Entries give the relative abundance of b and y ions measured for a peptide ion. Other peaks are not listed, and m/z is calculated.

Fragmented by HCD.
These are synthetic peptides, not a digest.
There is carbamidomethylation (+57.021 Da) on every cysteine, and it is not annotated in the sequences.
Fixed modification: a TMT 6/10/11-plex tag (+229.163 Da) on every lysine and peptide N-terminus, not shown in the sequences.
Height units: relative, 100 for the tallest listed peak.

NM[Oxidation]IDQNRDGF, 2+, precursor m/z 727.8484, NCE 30
344.213	20	b1
559.285	10	b7(2+)
616.798	40	b8(2+)
736.337	100	y6
851.364	10	y7

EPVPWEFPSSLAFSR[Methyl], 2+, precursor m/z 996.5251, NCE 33
189.135	8	y1
276.167	2	y2
359.213	100	b1
423.235	2	y3
456.266	20	b2
494.272	2	y4
555.334	81	b3
607.356	1	y5
652.387	2	b4
694.388	2	y6
719.362	24	y12(2+)
768.896	1	y13(2+)
781.420	2	y7
817.422	4	y14(2+)
838.466	6	b5
878.473	27	y8
967.509	18	b6
1025.542	24	y9
1114.577	14	b7
1154.584	11	y10
1340.663	5	y11
1437.716	66	y12
1498.778	2	b11
1536.785	2	y13
1569.815	1	b12
1633.837	44	y14

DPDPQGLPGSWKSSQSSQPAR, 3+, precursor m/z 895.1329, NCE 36
175.119	13	y1
343.209	9	y3
345.197	57	b1
442.250	2	b2
471.267	2	y4
557.277	100	b3
645.331	3	y6
652.860	3	y10(2+)
654.330	1	b4
745.899	4	y11(2+)
773.390	2	y7
782.388	4	b5
789.415	3	y12(2+)
817.926	1	y13(2+)
839.410	15	b6
860.422	7	y8
866.452	44	y14(2+)
868.972	3	b12(2+)
912.488	1	b13(2+)
922.994	3	y15(2+)
947.454	12	y9
951.505	10	y16(2+)
952.494	18	b7
1015.534	3	y17(2+)
1020.034	2	b15(2+)
1049.547	3	b8
1064.061	80	y18(2+)
1107.066	2	b17(2+)
1121.574	2	y19(2+)
1170.101	16	y20(2+)
1171.095	17	b18(2+)
1219.621	2	b19(2+)
1255.140	4	b20(2+)
1304.712	4	y10
1577.823	2	y12
1634.845	3	y13
1731.898	10	y14

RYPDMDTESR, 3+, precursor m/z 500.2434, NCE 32
175.119	13	y1
193.639	8	b1(2+)
246.624	1	y4(2+)
262.151	64	y2
275.171	6	b2(2+)
381.211	100	b4(2+)
386.271	3	b1
391.194	6	y3
446.731	3	b5(2+)
475.698	2	y8(2+)
492.241	36	y4
504.245	54	b6(2+)
554.768	13	b7(2+)
607.268	20	y5
619.290	64	b8(2+)
662.806	11	b9(2+)
738.309	44	y6
853.336	7	y7
950.388	6	y8
1007.482	1	b6
1113.452	2	y9